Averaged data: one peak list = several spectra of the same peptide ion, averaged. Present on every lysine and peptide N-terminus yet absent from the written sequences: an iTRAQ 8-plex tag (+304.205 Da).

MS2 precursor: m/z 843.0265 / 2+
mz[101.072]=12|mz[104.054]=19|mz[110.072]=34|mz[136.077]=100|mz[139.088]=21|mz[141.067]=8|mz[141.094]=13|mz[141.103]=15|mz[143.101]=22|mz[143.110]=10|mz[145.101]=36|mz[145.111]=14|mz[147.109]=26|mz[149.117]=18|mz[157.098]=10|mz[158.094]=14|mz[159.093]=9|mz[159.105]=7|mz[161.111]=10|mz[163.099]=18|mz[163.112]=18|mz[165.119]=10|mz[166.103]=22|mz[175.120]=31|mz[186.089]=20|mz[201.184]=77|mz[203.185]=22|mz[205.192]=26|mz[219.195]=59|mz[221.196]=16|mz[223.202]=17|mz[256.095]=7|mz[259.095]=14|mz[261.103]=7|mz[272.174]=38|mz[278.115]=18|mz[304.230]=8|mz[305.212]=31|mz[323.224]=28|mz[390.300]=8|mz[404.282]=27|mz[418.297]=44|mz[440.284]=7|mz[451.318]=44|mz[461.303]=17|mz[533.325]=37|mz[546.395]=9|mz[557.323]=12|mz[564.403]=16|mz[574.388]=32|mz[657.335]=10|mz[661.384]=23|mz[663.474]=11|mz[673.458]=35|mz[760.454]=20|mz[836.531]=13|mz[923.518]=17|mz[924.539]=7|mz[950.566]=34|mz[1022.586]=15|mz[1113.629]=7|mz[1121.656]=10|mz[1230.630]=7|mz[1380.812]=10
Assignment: IN[Deamidated]QVYVVLK - 99%
Mods: deamidation on N2 | Formula: C65[13C]14H133N17[15N]2O20 | Monoisotopic mass: 1684.0385 Da | Explained intensity: 29% | Backbone bonds with an ion: 8 of 8 | Species: Escherichia coli
Assigned peaks: 101.072 -> imm(Q) | 136.077 -> imm(Y) | 305.212 -> whole tag | 390.300 -> a1 | 418.297 -> b1 | 451.318 -> y1 | 533.325 -> b2 | 546.395 -> y2-18 | 564.403 -> y2 | 661.384 -> b3 | 663.474 -> y3 | 760.454 -> b4 | 923.518 -> b5 | 1022.586 -> b6 | 1121.656 -> b7

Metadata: The sample was sourced from Escherichia coli. Fragmentation = HCD.